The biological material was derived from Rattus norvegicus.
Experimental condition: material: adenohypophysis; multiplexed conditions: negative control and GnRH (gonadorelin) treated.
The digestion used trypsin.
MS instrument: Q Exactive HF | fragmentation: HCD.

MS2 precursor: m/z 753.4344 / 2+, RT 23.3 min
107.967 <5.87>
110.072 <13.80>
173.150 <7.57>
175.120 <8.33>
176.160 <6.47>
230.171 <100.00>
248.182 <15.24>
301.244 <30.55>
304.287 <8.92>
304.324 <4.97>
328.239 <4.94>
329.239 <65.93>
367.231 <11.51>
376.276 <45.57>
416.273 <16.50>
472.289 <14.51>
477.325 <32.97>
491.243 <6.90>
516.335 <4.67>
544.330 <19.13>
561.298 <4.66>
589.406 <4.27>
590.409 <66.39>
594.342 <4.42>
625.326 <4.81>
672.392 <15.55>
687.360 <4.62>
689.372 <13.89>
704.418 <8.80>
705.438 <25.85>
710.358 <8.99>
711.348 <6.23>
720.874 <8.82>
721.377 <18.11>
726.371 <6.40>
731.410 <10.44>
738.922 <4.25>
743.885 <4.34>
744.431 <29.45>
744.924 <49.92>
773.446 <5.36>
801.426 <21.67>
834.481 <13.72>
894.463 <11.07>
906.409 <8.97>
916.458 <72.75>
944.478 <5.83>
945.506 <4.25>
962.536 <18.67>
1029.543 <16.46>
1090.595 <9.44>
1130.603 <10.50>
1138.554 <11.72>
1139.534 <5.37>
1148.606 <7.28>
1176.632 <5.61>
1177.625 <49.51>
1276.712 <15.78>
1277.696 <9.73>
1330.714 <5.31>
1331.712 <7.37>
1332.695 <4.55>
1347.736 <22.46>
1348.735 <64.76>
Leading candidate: (tmt)-VSQQEDITK(tmt), confident, 99%
PTMs: a TMT 6/10/11-plex tag on the N-terminus and a TMT 6/10/11-plex tag on K9 | Monoisotopic mass: 1504.8503 Da | Precursor mass error: +2.6 ppm | Share of listed intensity explained: 64% | Backbone bonds with an ion: 8 of 8 | Order not fixed by the main ion series: none
Annotated peaks: 230.171 (intact tag), 301.244 (a1), 329.239 (b1), 376.276 (y1), 416.273 (b2), 477.325 (y2), 516.335 (a3), 544.330 (b3), 590.409 (y3), 672.392 (b4), 705.438 (y4), 744.431 (parent-H2O^2+), 744.924 (parent-NH3^2+), 801.426 (b5), 834.481 (y5), 916.458 (b6), 945.506 (y6-NH3), 962.536 (y6), 1029.543 (b7), 1090.595 (y7), 1130.603 (b8), 1177.625 (y8)